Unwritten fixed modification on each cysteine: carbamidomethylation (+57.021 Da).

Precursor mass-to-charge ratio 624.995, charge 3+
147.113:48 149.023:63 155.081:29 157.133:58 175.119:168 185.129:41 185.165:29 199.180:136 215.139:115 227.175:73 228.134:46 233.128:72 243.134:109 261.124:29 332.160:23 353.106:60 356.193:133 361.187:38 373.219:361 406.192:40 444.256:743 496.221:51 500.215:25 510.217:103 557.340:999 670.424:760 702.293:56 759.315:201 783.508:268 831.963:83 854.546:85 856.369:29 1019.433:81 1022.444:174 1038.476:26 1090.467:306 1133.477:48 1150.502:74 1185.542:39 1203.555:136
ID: IEESDQGPYAIILAPTR
ID confidence: near certain
PTMs: none
Molecular formula: C83H133N21O28
Calculated mass: 1871.9629 Da
Backbone bonds with an ion: 11 of 16
Source protein: Probable ATP-dependent RNA helicase DDX23 (Ddx23, D3Z0M9)
Position in protein: 461-477
Organism: Mus musculus
Residues the ladder does not order: I1-E2, E3-Q6, P15-T16
Ion assignments:
| m/z | ion |
|---|---|
| 175.119 | y1 |
| 373.219 | y3 |
| 444.256 | y4 |
| 557.340 | y5 |
| 670.424 | y6 |
| 783.508 | y7 |
| 854.546 | y8 |
| 243.134 | b2 |
| 702.293 | b6 |
| 759.315 | b7 |
| 856.369 | b8 |
| 1019.433 | b9 |
| 1090.467 | b10 |
| 1203.555 | b11 |
| 356.193 | y3-NH3 |
| 1185.542 | b11-H2O |
| 215.139 | a2 |
| 155.081 | internal GP |
| 157.133 | internal AI-CO |
| 185.129 | internal AI |
| 199.180 | internal II-CO |
| 227.175 | internal II |
| 233.128 | internal PY-CO |
| 261.124 | internal PY |
| 332.160 | internal PYA |

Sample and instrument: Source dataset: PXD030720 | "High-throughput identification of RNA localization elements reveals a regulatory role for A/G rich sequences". Organism(s): Mus musculus. Desthiobiotinylated in vitro transcribed RNA probes on streptavidin beads incubated with differentiated CAD or N2a cell lysate; eluates TCA-precipitated, microwave-assisted trypsin digestion; nanoAcquity UPLC with Q Exactive, HCD; MaxQuant label-free. The sample: material: RNA pull-down eluate from differentiated neuronal cell lysate; extract: desthiobiotinylated RNA affinity purification. The protease used was trypsin. Source instrument: Q Exactive HF. Fragments with a clear isotope pattern were recalculated as singly charged ions.